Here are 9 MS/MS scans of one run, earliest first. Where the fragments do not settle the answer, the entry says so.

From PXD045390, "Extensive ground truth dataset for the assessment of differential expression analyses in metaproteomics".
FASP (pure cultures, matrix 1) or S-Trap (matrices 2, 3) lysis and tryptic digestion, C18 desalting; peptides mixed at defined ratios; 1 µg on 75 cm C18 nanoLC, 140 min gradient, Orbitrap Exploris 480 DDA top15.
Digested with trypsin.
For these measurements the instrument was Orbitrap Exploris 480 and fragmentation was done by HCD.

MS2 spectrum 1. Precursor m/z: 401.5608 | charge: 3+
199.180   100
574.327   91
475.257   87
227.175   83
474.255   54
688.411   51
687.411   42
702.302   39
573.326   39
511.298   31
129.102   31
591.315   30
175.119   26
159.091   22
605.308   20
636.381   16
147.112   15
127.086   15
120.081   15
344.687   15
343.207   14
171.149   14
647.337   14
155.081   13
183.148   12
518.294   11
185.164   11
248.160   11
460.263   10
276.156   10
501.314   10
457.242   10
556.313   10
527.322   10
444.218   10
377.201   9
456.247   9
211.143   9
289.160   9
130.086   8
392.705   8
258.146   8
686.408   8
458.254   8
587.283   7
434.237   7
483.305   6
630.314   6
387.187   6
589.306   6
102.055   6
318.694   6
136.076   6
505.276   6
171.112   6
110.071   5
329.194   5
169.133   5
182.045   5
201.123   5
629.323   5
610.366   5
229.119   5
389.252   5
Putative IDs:
  SRVPAVSAWTK at M+1	90%
Formula: C54H88N16O15
Share of listed intensity explained: 13%
Neutral mass: 1201.661 Da (M+1 peak)
Peak annotations: y(1) at 147.112 | y(2) at 248.160 | y(3) at 434.237 | y(4) at 505.276 | b(3) at 343.207 | b(5) at 511.298 | b(6) at 610.366 | y(1)-H2O at 129.102 | y(1)-NH3 at 130.086 | a(5) at 483.305 | immonium W at 159.091

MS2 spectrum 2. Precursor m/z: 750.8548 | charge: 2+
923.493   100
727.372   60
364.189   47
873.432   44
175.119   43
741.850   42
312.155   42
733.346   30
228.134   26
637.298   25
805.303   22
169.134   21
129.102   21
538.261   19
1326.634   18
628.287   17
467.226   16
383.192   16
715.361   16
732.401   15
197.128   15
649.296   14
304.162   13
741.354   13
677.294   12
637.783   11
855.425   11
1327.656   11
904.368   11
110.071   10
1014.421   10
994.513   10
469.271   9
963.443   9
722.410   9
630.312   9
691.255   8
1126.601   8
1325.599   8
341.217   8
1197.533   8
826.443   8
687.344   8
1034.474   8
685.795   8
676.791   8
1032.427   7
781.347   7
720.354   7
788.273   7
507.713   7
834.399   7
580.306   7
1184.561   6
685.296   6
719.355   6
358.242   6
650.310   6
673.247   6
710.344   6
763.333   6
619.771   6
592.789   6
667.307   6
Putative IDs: no peptide assigned
Neutral mass: 1499.695 Da

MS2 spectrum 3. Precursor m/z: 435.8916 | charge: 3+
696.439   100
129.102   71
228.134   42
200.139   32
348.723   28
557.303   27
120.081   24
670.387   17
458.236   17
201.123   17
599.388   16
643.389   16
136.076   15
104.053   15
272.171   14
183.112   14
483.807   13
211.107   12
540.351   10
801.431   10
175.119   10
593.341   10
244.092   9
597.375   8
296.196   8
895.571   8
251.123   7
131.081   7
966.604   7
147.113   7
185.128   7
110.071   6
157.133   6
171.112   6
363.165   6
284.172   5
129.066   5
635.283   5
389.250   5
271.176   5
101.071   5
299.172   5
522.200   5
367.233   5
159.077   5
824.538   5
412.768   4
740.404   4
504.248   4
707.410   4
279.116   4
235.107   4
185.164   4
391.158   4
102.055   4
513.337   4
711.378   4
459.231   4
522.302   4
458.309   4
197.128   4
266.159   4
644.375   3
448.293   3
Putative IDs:
  IGADFMIVSSHK at M+1	99%
Formula: C58H93N15O17S
Share of listed intensity explained: 29%
Neutral mass: 1304.653 Da (M+1 peak)
Peak annotations: y(1) at 147.113 | y(2) at 284.172 | y(4) at 458.236 | y(5) at 557.303 | y(6) at 670.387 | y(7) at 801.431 | b(2) at 171.112 | b(5) at 504.248 | b(6) at 635.283 | y(1)-H2O at 129.102 | y(2)-H2O at 266.159 | immonium M at 104.053 | immonium H at 110.071 | immonium F at 120.081

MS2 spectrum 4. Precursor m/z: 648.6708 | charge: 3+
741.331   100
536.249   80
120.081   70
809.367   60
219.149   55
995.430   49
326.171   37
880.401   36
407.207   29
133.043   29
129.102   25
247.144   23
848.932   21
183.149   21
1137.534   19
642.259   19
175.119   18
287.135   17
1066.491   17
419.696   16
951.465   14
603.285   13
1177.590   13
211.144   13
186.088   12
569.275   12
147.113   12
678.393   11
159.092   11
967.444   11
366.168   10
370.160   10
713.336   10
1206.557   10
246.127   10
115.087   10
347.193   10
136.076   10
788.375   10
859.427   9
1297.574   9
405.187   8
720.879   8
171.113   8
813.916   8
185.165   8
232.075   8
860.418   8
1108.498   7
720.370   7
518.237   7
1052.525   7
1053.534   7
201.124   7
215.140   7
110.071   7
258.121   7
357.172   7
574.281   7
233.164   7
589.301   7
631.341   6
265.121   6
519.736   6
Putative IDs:
  FVAWATSKDYTNLVAEK at M+1	35%
  FVAWATSKEYSNLVAEK at M+1	20%
More than one sequence is compatible with the scan.
Neutral mass: 1942.991 Da (M+1 peak)
Peak annotations, taking the likeliest candidate: y(1) at 147.113 | y(3) at 347.193 | y(9) at 1052.525 | y(13)(2+) at 720.370 | y(15)(2+) at 848.932 | b(2) at 247.144 | y(1)-H2O at 129.102 | a(2) at 219.149 | immonium F at 120.081 | immonium Y at 136.076 | immonium W at 159.092 | y(9) iso1 at 1053.534

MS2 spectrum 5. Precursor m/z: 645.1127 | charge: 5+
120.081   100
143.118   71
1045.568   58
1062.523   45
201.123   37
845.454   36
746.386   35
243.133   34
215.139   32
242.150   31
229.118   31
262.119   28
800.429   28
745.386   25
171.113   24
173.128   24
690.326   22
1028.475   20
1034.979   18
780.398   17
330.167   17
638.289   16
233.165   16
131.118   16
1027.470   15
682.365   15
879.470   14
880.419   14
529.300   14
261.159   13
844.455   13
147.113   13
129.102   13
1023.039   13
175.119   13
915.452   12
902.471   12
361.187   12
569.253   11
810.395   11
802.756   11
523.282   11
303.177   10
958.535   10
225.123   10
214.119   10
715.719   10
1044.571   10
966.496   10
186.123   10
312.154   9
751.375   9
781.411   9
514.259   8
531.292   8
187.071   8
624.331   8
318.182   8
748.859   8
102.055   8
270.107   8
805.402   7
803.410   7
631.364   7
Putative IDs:
  LQPGDIADAATVTDDQIHEAFDKSKDTYR at M+1	90%
Formula: C138H214N38O51
Share of listed intensity explained: 23%
Neutral mass: 3220.527 Da (M+1 peak)
Peak annotations: y(1) at 175.119 | y(12)(2+) at 748.859 | y(13)(2+) at 805.402 | y(17)(2+) at 1034.979 | y(17)(3+) at 690.326 | b(2) at 242.150 | b(6) at 624.331 | b(8) at 810.395 | y(6)-H2O at 751.375 | y(7)-H2O at 879.470 | b(2)-NH3 at 225.123 | internal-PGD at 270.107 | internal-PGDIAD at 569.253 | immonium E at 102.055 | immonium F at 120.081

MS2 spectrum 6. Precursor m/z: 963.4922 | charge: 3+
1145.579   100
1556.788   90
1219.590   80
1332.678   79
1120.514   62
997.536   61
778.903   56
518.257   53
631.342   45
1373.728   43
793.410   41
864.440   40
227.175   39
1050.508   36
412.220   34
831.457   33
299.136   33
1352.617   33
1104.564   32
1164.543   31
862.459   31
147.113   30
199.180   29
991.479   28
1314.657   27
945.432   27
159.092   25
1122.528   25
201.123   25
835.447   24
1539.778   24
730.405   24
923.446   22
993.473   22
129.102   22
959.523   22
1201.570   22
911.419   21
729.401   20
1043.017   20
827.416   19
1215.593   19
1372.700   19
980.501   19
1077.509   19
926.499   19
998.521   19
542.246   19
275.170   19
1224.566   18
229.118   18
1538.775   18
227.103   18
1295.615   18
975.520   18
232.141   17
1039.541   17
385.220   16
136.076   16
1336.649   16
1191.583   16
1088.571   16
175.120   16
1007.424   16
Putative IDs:
  EVEN[+0.9840]GKYDALVLPSNLGEQTVIDQQK	90%
Formula: C125H202N32O46
Mass error: +3.3 ppm
Share of listed intensity explained: 54%
Neutral mass: 2887.455 Da
Peak annotations: y(1) at 147.113 | y(2) at 275.170 | y(4) at 518.257 | y(5) at 631.342 | y(6) at 730.405 | y(7) at 831.457 | y(8) at 959.523 | y(9) at 1088.571 | y(10) at 1145.579 | y(12) at 1372.700 | y(14) at 1556.788 | y(14)(2+) at 778.903 | y(15)(2+) at 835.447 | b(2) at 229.118 | b(9) at 1007.424 | b(10) at 1120.514 | b(11) at 1219.590 | b(12) at 1332.678 | y(1)-H2O at 129.102 | y(3)-H2O at 385.220 | y(14)-H2O at 1538.775 | y(14)-NH3 at 1539.778 | b(11)-H2O at 1201.570 | b(12)-H2O at 1314.657 | a(2) at 201.123 | a(11) at 1191.583 | internal-PSN at 299.136 | internal-LPSN at 412.220 | immonium Y at 136.076

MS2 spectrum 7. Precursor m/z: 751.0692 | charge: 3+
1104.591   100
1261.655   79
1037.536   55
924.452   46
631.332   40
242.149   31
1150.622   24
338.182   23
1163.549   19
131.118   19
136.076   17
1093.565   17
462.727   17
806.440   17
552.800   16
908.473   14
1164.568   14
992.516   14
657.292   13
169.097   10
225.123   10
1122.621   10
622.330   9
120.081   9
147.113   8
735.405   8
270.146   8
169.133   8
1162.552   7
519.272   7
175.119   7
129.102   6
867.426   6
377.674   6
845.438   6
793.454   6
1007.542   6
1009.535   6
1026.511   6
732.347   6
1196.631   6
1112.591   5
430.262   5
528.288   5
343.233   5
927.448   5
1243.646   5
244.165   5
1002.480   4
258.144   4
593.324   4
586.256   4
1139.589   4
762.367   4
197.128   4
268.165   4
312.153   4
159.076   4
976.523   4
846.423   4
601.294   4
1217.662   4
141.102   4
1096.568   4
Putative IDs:
  VGN[+0.9840]GLDRDVVLGPLIDDNAVAK	40%
Neutral mass: 2250.186 Da
Peak annotations: y(1) at 147.113 | y(7) at 732.347 | y(8) at 845.438 | y(10)(2+) at 528.288 | y(11) at 1112.591 | b(9) at 927.448 | b(10) at 1026.511 | b(11) at 1139.589 | b(12) at 1196.631 | a(2) at 129.102

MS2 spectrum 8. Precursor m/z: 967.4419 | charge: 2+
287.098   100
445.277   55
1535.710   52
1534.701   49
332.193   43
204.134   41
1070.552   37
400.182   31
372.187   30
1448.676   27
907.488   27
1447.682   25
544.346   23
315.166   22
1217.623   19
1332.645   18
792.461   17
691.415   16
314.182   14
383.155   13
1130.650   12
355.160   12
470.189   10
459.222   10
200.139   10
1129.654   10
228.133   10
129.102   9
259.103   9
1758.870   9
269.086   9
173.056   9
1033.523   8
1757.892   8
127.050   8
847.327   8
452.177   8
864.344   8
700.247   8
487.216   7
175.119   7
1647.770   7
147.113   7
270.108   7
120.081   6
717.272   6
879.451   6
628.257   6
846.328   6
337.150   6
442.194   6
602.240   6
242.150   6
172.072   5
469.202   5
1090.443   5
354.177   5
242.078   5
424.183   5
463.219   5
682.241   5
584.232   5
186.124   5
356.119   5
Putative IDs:
  N[+0.9840]GNLSDDFYDTFVIQGK	85%
  NGN[+0.9840]LSDDFYDTFVIQGK	10%
The doubt is over which residue is modified.
Formula: C86H124N20O31
Mass error: -2.5 ppm
Share of listed intensity explained: 84%
Neutral mass: 1932.869 Da
Peak annotations, taking the likeliest candidate: y(1) at 147.113 | y(2) at 204.134 | y(3) at 332.193 | y(4) at 445.277 | y(5) at 544.346 | y(6) at 691.415 | y(7) at 792.461 | y(8) at 907.488 | y(9) at 1070.552 | y(10) at 1217.623 | y(11) at 1332.645 | y(12) at 1447.682 | y(13) at 1534.701 | b(2) at 173.056 | b(3) at 287.098 | b(4) at 400.182 | b(5) at 487.216 | b(6) at 602.240 | b(7) at 717.272 | b(8) at 864.344 | y(1)-H2O at 129.102 | y(2)-H2O at 186.124 | y(3)-H2O at 314.182 | y(3)-NH3 at 315.166 | b(3)-H2O at 269.086 | b(4)-NH3 at 383.155 | b(5)-H2O at 469.202 | b(5)-NH3 at 470.189 | b(6)-H2O at 584.232 | b(7)-NH3 at 700.247 | b(8)-H2O at 846.328 | a(3) at 259.103 | a(4) at 372.187 | a(5) at 459.222 | internal-GN at 172.072 | internal-NL-CO at 200.139 | internal-NL at 228.133 | internal-IQ at 242.150 | internal-DTFV at 463.219 | immonium F at 120.081 | y(12) iso1 at 1448.676 | y(13) iso1 at 1535.710

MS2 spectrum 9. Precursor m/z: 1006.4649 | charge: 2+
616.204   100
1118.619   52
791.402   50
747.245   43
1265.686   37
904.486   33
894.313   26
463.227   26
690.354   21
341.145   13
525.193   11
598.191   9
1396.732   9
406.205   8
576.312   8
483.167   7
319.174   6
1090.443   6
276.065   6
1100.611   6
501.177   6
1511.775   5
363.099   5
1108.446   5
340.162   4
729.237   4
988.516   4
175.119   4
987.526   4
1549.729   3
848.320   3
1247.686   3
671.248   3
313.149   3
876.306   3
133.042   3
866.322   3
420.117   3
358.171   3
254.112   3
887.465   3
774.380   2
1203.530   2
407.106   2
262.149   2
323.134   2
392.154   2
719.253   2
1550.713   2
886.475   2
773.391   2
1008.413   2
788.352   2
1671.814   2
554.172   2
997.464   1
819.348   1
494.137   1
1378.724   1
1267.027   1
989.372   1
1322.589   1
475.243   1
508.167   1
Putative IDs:
  VN[-17.0265]GSC[+57.0215]DMFLTLTNLGSGSR	70%
Neutral mass: 2010.915 Da
Peak annotations: y(1) at 175.119 | y(2) at 262.149 | y(3) at 319.174 | y(4) at 406.205 | y(5) at 463.227 | y(6) at 576.312 | y(7) at 690.354 | y(8) at 791.402 | y(9) at 904.486 | y(11) at 1118.619 | y(12) at 1265.686 | y(13) at 1396.732 | b(3) at 254.112 | b(4) at 341.145 | b(5) at 501.177 | b(6) at 616.204 | b(7) at 747.245 | b(8) at 894.313 | b(10) at 1108.446 | b(12) at 1322.589 | y(8)-H2O at 773.391 | y(8)-NH3 at 774.380 | y(9)-H2O at 886.475 | y(9)-NH3 at 887.465 | y(10)-H2O at 987.526 | y(10)-NH3 at 988.516 | y(11)-H2O at 1100.611 | y(12)-H2O at 1247.686 | y(13)-H2O at 1378.724 | b(4)-H2O at 323.134 | b(5)-H2O at 483.167 | b(6)-H2O at 598.191 | b(7)-H2O at 729.237 | b(8)-H2O at 876.306 | b(10)-H2O at 1090.443 | b(11)-H2O at 1203.530 | a(4) at 313.149 | a(7) at 719.253 | a(8) at 866.322 | precursor-H2O(2+) at 997.464 | internal-C[+57.0215]D at 276.065 | internal-SC[+57.0215]D at 363.099 | internal-C[+57.0215]DM at 407.106 | internal-GSC[+57.0215]D at 420.117 | internal-SC[+57.0215]DM at 494.137 | internal-C[+57.0215]DMF at 554.172 | immonium C(cam) at 133.042